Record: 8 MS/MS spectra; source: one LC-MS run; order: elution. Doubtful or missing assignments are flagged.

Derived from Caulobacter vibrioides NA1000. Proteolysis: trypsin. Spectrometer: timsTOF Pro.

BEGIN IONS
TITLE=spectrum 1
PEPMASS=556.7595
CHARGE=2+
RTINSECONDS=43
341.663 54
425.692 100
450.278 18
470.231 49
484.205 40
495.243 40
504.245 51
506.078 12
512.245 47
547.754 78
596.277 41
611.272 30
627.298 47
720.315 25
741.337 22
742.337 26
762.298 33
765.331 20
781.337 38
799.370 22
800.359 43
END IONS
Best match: no reliable match

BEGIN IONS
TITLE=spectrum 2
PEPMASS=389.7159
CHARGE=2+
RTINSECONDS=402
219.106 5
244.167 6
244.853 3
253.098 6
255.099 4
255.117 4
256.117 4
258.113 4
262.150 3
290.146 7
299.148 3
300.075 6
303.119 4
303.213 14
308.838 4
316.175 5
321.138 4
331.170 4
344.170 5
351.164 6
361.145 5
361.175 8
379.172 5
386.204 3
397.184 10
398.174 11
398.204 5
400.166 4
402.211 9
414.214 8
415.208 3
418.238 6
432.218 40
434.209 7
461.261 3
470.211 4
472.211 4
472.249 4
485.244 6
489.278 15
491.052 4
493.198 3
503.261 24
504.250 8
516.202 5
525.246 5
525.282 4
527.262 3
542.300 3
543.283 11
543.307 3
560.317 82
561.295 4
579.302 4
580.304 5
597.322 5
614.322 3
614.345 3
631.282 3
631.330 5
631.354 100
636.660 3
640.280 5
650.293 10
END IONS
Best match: FAAADRK
Estimated probability: 0.80
Fragment annotation:
262.15: a(3)
290.15: b(3)
303.21: y(2)
316.18: y(6)²⁺
418.24: y(3)
472.25: y(4)-NH3
489.28: y(4)
542.30: y(5)-H2O
543.28: y(5)-NH3
560.32: y(5)
614.32: y(6)-NH3
631.35: y(6)

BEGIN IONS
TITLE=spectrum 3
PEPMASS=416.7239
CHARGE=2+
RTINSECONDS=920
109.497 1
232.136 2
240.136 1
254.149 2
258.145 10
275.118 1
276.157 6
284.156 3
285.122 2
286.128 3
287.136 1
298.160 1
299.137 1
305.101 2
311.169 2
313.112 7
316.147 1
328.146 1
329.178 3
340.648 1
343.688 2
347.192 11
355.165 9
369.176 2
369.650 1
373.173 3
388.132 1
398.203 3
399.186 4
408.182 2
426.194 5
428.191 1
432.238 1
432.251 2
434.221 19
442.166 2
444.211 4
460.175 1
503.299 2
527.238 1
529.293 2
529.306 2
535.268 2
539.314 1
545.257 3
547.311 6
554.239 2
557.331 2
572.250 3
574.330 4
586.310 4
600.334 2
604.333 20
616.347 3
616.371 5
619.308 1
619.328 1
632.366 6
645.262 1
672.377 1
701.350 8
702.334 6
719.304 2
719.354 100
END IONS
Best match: unknown

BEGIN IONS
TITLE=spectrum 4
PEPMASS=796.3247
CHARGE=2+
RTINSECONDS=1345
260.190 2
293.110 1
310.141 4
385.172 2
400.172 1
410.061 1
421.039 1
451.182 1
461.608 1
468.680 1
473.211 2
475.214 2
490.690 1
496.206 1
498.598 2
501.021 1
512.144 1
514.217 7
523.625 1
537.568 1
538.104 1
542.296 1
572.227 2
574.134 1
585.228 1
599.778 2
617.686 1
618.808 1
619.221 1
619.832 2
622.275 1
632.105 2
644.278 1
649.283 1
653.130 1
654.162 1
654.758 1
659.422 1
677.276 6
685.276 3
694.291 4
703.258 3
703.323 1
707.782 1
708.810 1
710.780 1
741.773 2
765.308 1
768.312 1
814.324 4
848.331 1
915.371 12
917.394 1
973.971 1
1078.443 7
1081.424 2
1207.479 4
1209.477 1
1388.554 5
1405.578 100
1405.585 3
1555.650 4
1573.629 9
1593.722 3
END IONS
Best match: none found

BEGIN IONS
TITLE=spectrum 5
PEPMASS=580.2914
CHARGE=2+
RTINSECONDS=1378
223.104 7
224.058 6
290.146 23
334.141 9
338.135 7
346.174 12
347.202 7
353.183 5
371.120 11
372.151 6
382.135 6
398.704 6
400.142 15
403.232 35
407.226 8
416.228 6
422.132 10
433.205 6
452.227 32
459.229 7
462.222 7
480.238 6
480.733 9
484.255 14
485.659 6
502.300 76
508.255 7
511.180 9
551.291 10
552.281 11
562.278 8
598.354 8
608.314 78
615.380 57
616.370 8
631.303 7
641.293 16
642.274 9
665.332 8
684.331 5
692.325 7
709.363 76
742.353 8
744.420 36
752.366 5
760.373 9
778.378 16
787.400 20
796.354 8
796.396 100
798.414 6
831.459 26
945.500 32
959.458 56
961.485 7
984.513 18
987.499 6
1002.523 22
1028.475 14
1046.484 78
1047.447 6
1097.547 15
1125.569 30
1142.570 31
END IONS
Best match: unknown
A peptide near this m/z would explain some peaks: GTGNSEIVLDR, 2+, precursor 580.80. Ions: y(2) 290.15, y(3) 403.23, y(4) 502.30, y(5) 615.38, y(6) 744.42, y(7) 831.46, y(8) 945.50, y(9) 1002.52

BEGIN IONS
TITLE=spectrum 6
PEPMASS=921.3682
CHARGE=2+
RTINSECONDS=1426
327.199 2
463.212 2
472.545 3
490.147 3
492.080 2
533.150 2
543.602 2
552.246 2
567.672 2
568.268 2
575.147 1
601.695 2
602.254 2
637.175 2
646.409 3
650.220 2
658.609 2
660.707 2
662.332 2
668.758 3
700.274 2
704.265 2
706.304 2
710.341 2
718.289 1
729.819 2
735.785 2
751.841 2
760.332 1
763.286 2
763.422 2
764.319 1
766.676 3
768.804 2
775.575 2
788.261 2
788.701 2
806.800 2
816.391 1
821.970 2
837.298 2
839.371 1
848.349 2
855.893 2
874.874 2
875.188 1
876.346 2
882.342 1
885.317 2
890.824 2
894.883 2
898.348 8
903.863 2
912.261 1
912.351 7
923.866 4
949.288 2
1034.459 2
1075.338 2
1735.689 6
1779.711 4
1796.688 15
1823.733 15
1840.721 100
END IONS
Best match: unknown

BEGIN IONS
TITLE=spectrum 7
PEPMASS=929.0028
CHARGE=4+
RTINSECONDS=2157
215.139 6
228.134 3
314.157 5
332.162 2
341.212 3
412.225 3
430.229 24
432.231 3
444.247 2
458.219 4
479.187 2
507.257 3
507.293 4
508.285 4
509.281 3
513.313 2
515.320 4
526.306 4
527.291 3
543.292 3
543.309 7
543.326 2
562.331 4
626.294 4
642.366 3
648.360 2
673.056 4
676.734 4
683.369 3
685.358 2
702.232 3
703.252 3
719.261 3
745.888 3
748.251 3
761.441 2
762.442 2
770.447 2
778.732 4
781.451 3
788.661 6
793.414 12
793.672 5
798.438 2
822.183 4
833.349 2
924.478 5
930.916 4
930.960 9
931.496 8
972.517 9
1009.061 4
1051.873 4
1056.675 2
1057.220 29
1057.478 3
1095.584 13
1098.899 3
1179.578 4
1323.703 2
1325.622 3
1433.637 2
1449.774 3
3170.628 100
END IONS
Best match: no peptide assigned

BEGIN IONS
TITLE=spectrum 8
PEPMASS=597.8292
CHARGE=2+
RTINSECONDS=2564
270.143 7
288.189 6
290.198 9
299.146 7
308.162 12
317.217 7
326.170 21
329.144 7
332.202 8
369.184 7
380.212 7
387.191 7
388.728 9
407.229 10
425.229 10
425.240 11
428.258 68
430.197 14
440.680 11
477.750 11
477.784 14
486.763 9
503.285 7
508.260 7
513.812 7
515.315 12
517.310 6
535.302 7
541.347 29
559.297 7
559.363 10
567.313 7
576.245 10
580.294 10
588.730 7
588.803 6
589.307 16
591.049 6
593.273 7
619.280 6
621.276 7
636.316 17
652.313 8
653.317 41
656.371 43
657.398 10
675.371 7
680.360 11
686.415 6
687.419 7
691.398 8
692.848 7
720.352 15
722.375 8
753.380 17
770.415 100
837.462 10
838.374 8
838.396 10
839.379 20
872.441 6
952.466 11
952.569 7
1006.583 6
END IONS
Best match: unknown